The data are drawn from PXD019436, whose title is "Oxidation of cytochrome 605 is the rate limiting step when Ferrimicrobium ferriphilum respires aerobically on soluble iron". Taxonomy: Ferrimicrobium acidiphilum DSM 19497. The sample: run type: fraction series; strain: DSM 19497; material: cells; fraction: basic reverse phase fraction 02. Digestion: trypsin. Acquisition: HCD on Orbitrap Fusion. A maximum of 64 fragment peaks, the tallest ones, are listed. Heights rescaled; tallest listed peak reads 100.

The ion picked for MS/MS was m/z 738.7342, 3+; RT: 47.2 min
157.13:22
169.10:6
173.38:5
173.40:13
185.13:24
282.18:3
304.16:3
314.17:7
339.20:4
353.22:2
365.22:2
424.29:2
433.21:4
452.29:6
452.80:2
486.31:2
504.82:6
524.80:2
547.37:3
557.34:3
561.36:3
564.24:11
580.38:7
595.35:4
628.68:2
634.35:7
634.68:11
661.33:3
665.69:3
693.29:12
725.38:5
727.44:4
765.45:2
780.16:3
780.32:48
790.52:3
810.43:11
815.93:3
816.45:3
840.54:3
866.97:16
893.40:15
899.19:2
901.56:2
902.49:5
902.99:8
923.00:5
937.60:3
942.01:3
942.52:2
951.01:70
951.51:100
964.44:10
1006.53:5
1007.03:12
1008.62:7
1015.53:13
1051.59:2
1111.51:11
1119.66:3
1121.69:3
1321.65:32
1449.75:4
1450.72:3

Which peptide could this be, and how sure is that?
ALEPAIGLKPIFALSEMEER (prob. 0.99)

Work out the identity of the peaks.
157.13 → a2
169.10 → internal PA
185.13 → b2
282.18 → internal PAI
304.16 → y2
314.17 → b3
339.20 → internal PAIG
433.21 → y3
452.29 → internal PAIGL
486.31 → internal KPIF
564.24 → y4
580.38 → internal PAIGLK
595.35 → b6
634.35 → y17+++
634.68 → y17+++ isotope
661.33 → y11++
693.29 → y5
725.38 → y12++
765.45 → b8
780.32 → y6
810.43 → y14++
866.97 → y15++
893.40 → y7
902.49 → y16++
902.99 → y16++ isotope
942.01 → y17-H2O++
951.01 → y17++
951.51 → y17++ isotope
964.44 → y8
1006.53 → y18-H2O++
1007.03 → y18-NH3++
1015.53 → y18++
1111.51 → y9
1321.65 → y11
1449.75 → y12